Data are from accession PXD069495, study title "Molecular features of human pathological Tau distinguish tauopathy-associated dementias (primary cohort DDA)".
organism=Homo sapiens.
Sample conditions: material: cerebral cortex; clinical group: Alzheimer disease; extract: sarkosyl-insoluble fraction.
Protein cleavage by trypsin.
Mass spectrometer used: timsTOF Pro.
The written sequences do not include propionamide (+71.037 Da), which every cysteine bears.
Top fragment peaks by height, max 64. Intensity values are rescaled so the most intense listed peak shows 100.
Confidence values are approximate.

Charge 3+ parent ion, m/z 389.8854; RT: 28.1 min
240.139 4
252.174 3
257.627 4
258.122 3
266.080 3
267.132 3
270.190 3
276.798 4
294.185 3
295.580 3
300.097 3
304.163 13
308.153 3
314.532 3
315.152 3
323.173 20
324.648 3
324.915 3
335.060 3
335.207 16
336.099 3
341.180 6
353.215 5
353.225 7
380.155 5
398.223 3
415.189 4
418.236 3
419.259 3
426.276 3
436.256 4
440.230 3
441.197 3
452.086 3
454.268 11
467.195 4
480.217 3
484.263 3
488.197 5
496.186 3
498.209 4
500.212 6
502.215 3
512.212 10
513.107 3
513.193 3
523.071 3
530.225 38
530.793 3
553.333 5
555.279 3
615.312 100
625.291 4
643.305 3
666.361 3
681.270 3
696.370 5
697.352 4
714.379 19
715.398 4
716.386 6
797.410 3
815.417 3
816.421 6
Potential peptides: unknown
Measured neutral mass: 1166.634 Da